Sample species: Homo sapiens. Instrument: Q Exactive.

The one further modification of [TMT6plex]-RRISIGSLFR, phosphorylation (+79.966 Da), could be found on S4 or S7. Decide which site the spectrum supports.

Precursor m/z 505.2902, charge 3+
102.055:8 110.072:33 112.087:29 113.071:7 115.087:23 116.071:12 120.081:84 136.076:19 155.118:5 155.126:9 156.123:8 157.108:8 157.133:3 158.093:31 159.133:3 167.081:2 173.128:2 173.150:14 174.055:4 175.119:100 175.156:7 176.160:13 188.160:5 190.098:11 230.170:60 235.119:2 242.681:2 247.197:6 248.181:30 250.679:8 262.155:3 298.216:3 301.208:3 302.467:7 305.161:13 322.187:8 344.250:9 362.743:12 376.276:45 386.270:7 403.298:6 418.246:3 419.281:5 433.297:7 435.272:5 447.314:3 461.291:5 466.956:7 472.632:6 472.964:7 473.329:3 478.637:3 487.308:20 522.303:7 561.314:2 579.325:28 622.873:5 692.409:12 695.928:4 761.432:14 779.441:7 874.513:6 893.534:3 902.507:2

The answer is S4, corresponding to [TMT6plex]-RRIS[Phospho]IGSLFR. The modification must be on S4, not on S7, to fit y4+ at 522.303, y5+ at 579.325 and y6+ at 692.409.

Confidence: 99%
What each peak is:
112.087,imm(R-NH3)
120.081,imm(F)
157.108,y1-H2O+
158.093,y1-NH3+
175.119,y1+
230.170,whole tag
305.161,y2-NH3+
322.187,y2+
362.743,b4-H3PO4++
386.270,b1+
418.246,y3-NH3+
419.281,b5-H3PO4++
435.272,y3+
472.632,parent-H3PO4+++
472.964,parent-H3PO4+++ iso1
522.303,y4+
561.314,y5-H2O+
579.325,y5+
692.409,y6+
761.432,y7-H3PO4+
874.513,y8-H3PO4+